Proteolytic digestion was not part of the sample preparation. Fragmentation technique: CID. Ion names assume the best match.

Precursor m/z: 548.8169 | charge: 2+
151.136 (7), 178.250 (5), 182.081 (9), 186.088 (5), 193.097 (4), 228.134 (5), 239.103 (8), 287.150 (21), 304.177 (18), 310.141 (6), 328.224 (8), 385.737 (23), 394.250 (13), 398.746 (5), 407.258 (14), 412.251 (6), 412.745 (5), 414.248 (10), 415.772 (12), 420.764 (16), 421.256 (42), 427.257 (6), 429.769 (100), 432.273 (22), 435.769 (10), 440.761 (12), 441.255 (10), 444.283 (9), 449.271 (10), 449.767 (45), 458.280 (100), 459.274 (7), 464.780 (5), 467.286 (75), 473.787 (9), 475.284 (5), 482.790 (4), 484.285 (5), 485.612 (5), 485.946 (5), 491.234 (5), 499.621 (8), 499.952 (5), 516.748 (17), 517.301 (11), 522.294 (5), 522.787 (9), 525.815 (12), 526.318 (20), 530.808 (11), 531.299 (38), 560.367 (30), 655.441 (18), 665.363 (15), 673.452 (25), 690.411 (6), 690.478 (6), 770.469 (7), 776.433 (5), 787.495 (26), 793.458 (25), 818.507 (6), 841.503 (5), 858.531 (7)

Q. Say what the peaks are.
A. y1 182.081; NA internal 186.088; LN internal 228.134; y2 239.103; b2-NH3 287.150; b2 304.177; y3 310.141; b5-H2O²⁺ 328.224; b6-NH3²⁺ 385.737; b6²⁺ 394.250; b7-H2O²⁺ 420.764; b7-NH3²⁺ 421.256; b7²⁺ 429.769; b3 432.273; b8-H2O²⁺ 449.271; b8-NH3²⁺ 449.767; b8²⁺ 458.280; y8²⁺ 475.284; b4 560.367; b5-H2O 655.441; y6 665.363; b5 673.452; b6-NH3 770.469; y7-NH3 776.433; b6 787.495; y7 793.458; b7-NH3 841.503; b7 858.531

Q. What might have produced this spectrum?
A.
1. FRKKLNAGY | firm, 99%

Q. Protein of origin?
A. WD repeat and HMG-box DNA-binding protein 1 (WDHD1, O75717), residues 837 to 845.

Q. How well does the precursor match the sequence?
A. The calculated value is m/z 548.8167, and the resulting error is +0.3 ppm.

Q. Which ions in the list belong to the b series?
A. b2, b3, b4, b5, b6, b7 and b8.

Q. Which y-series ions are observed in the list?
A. y1, y2, y3, y6, y7 and y8.